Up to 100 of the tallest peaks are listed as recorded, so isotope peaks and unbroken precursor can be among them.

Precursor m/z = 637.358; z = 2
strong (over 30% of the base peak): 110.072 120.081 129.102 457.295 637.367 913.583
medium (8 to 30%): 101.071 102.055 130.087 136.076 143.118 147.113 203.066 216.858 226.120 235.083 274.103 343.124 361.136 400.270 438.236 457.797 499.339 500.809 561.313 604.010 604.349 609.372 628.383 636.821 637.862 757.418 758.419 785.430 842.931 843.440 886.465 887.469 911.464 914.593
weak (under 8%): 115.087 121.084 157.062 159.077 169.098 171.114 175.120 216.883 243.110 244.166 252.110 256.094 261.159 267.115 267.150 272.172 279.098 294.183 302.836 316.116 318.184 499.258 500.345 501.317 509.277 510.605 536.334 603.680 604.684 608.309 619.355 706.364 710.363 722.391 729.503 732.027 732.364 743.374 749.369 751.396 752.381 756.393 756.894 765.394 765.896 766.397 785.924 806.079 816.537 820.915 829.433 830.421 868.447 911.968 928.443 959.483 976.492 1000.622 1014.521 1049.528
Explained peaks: 129.10 is y1-H2O, 130.09 is y1-NH3, 147.11 is y1, 203.07 is b2, 256.09 is b3-H2O, 274.10 is b3, 343.12 is b4-H2O, 361.14 is b4, 457.30 is y8²⁺, 457.80 is y8²⁺+i, 500.81 is y9²⁺, 536.33 is y10²⁺, 729.50 is y6, 816.54 is y7, 913.58 is y8, 914.59 is y8+i, 1000.62 is y9, 1014.52 is b10
Best candidate: SDASPSSIRILK
Posterior probability: 99%
Modifications: none
Theoretical neutral mass: 1272.7038 Da
Matched intensity: 28%
Cleavages seen: 7 of 11
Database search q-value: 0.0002
Taxon: Mus musculus
Precursor neutral mass: 1272.701 Da
Another precursor seems to contribute: KGLFFEHDLRGQTQEEEVRPK, 4+, precursor 636.58. Ions: 244.17 is y2, 400.27 is y3, 722.39 is b6, 757.42 is y6, 886.47 is y7

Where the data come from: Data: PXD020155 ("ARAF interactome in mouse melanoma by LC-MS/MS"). Taxonomy: Mus musculus. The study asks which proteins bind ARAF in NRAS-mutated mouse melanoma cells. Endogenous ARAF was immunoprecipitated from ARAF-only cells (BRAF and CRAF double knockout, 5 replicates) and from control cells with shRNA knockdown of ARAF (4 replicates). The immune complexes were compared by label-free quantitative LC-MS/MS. The peptides come from proteins digested with trypsin. How were the spectra acquired? On Q Exactive HF-X, using HCD.